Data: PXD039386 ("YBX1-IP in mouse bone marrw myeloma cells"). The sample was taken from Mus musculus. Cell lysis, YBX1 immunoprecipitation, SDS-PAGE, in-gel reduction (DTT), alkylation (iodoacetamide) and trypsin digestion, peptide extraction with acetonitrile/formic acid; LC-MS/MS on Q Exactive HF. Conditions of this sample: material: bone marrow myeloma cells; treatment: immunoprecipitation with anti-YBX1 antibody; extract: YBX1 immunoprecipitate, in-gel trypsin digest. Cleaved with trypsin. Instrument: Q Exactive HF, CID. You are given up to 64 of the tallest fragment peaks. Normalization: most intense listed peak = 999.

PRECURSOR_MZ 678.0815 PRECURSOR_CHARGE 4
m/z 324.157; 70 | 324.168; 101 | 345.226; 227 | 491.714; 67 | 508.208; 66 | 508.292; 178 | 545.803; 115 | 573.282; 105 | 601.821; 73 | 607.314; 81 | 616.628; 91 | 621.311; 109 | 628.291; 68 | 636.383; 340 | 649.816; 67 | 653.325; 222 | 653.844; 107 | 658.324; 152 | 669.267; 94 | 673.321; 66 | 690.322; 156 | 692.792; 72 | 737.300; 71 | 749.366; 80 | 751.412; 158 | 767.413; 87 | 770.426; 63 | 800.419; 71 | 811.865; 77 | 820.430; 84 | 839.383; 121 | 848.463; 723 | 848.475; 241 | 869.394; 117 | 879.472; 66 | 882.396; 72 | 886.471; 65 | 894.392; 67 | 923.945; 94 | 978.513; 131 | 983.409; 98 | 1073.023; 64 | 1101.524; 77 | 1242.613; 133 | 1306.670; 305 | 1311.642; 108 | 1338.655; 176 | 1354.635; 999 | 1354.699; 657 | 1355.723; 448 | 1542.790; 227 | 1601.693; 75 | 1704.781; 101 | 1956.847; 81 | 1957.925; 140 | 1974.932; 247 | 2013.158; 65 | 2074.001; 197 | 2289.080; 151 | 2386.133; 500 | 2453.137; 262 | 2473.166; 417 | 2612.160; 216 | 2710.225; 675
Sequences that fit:
#1 VHSPSGAVEEC[Propionamide]HVSELEPDKYAVR | 0.65
Observed mass: 2708.297 Da
Ions assigned: y3 (345.226); y4 (508.292); y5 (636.383); y6 (751.412); y7 (848.463); y9^2 (545.803); y11 (1306.670); y11^2 (653.844); y13 (1542.790); y16 (1974.932); y17 (2074.001); y18^2 (1073.023); y20 (2289.080); y21 (2386.133); y22 (2473.166); b3 (324.168); b20^2 (1101.524); y16-NH3 (1957.925); b15-H2O (1601.693)